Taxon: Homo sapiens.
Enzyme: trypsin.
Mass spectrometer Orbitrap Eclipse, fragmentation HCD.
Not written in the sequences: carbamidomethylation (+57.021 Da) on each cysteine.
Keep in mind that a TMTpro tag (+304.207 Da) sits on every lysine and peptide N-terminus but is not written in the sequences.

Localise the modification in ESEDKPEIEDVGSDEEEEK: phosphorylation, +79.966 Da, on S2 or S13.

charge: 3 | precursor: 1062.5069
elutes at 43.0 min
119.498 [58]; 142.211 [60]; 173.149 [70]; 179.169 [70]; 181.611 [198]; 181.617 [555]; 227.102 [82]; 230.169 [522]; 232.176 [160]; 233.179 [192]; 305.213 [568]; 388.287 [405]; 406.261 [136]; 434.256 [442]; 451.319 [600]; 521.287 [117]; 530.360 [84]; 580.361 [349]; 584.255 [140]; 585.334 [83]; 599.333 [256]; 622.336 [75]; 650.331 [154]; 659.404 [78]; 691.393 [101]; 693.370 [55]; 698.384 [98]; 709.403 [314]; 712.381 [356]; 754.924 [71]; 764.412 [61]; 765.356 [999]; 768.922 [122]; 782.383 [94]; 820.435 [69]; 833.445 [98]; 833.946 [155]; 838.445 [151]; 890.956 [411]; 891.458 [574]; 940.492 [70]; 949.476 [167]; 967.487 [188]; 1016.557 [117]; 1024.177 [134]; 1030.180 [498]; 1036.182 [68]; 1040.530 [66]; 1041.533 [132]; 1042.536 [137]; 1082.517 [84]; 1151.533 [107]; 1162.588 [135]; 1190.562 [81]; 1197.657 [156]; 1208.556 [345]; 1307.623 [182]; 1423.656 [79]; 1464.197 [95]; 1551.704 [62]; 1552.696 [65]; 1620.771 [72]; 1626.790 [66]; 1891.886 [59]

So it is S13: ESEDKPEIEDVGS(ph)DEEEEK. A fit to b7^2+ at 712.381, b4 at 765.356 and b10^2+ at 890.956 is obtained with S13 and not with S2.

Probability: 99%
Fragment matches: y1 at 451.319, y2 at 580.361, y3 at 709.403, y4 at 838.445, y5 at 967.487, y6 at 1082.517, b1 at 434.256, b2 at 521.287, b3 at 650.331, b4 at 765.356, b5 at 1197.657, b5^2+ at 599.333, b7^2+ at 712.381, b8^2+ at 768.922, b9^2+ at 833.445, b10^2+ at 890.956, b11^2+ at 940.492, y3-H2O at 691.393, y4-H2O at 820.435, y5-H2O at 949.476, y7-H3PO4 at 1151.533, y8-H3PO4 at 1208.556, y9-H3PO4 at 1307.623, y11-H3PO4 at 1551.704, a1 at 406.261, a3 at 622.336, internal-PE at 227.102, internal-KP at 530.360, internal-PEIED at 584.255, internal-KPE at 659.404, internal-SEDK at 764.412, whole tag at 305.213, b9^2+ 13C at 833.946, b10^2+ 13C at 891.458, y11-H3PO4 13C at 1552.696